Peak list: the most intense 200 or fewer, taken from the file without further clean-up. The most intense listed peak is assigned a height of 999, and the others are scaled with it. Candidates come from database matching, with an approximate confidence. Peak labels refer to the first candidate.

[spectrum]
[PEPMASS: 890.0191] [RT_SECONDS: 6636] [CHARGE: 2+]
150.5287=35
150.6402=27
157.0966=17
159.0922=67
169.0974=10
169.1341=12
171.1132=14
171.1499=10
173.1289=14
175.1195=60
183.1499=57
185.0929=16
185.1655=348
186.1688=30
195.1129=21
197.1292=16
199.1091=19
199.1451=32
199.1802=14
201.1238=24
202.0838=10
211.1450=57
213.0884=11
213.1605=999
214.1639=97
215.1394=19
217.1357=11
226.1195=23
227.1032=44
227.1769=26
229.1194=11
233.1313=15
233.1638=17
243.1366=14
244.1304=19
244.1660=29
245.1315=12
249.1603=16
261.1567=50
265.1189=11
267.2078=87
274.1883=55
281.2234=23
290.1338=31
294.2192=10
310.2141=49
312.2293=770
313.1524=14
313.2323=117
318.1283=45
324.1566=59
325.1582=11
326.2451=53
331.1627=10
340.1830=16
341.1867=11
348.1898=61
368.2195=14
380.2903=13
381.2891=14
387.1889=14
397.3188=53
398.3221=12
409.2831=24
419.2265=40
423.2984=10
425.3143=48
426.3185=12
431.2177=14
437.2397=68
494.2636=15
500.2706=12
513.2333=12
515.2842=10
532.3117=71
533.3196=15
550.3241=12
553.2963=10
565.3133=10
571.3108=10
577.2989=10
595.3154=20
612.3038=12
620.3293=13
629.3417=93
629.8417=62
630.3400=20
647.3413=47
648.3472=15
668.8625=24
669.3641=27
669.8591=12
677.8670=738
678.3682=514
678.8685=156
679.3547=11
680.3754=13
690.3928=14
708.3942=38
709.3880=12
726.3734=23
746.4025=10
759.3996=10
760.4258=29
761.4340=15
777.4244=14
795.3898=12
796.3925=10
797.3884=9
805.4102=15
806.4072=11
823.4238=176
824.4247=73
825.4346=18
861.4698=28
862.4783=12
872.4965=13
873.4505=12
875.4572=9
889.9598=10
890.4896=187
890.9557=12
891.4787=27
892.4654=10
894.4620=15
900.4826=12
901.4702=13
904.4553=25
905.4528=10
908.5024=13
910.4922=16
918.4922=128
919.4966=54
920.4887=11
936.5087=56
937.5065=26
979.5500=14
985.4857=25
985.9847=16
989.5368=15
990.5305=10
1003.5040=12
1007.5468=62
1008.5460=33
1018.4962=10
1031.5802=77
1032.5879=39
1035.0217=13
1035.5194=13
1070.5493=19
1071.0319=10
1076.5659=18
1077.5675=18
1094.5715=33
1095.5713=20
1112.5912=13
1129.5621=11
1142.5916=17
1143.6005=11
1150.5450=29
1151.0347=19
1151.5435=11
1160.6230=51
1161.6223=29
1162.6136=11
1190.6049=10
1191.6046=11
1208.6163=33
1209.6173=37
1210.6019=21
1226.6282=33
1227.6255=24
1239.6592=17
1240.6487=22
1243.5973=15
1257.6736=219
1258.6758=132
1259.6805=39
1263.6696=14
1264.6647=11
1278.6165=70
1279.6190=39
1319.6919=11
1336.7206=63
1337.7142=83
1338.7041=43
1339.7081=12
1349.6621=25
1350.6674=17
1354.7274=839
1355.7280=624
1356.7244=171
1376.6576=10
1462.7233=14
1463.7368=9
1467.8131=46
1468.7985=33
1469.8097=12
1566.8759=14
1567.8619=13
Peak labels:
int. IG	171.1132
int. VV-CO	171.1499
int. LP-CO	183.1499
a_2	185.1655
a_2 M+1	186.1688
int. PP	195.1129
int. TL-H2O	197.1292
int. PE-CO	199.1091
int. VV	199.1451
int. LD-CO	201.1238
int. SN	202.0838
int. LP	211.1450
b_2	213.1605
b_2 M+1	214.1639
int. TL	215.1394
int. PE	227.1032
int. LD	229.1194
int. EI	243.1366
y_2-NH3	244.1304
y_2	261.1567
b_3-H2O	294.2192
int. VLP	310.2141
b_3	312.2293
b_3 M+1	313.2323
int. PPE	324.1566
int. PPE M+1	325.1582
y_3-NH3	331.1627
y_3	348.1898
int. GTLD	387.1889
a_4	397.3188
a_4 M+1	398.3221
int. VVLP	409.2831
y_4	419.2265
b_4	425.3143
b_4 M+1	426.3185
int. LPPE	437.2397
int. PPEIG	494.2636
y_5-NH3	515.2842
y_5	532.3117
y_5 M+1	533.3196
int. PPEIGT	595.3154
y_12-H2O^2+	620.3293
y_12^2+	629.3417
y_12^2+ M+1	629.8417
y_12^2+ M+2	630.3400
y_6	647.3413
y_6 M+1	648.3472
y_13-H2O^2+	668.8625
y_13-H2O^2+ M+1	669.3641
y_13^2+	677.8670
y_13^2+ M+1	678.3682
y_13^2+ M+2	678.8685
y_7	760.4258
y_7 M+1	761.4340
y_8	861.4698
y_8 M+1	862.4783
y_9-H2O	900.4826
y_9-NH3	901.4702
y_9	918.4922
y_9 M+1	919.4966
y_10	1031.5802
y_10 M+1	1032.5879
y_11	1160.6230
y_11 M+1	1161.6223
y_12-H2O	1239.6592
y_12-NH3	1240.6487
y_12	1257.6736
y_12 M+1	1258.6758
y_12 M+2	1259.6805
y_13-H2O	1336.7206
y_13-H2O M+1	1337.7142
y_13	1354.7274
y_13 M+1	1355.7280
y_13 M+2	1356.7244
y_14	1467.8131
y_15	1566.8759
Hits: {"LVVLPPEIGTLDLASNK": "very strong, 99%"}
Mods: none
Theoretical neutral mass: 1778.0190 Da
Mass error: +2.6 ppm
Share of listed intensity explained: 73%
Backbone bonds with an ion: 14 of 16
Likely also present: WMIAPYNPEEFLNR (2+), giving y_1 175.1195, b_2 318.1283, y_7 904.4553, y_8 1018.4962, y_10 1278.6165, y_11 1349.6621

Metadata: In terms of species, the sample is from Bombyx mori. Conditions of this sample: material: whole animal; time: pupa, day 3 post-pupation; stage: pupa. The digesting enzyme was trypsin. The spectra come from Orbitrap Exploris 480, and fragmentation was by HCD.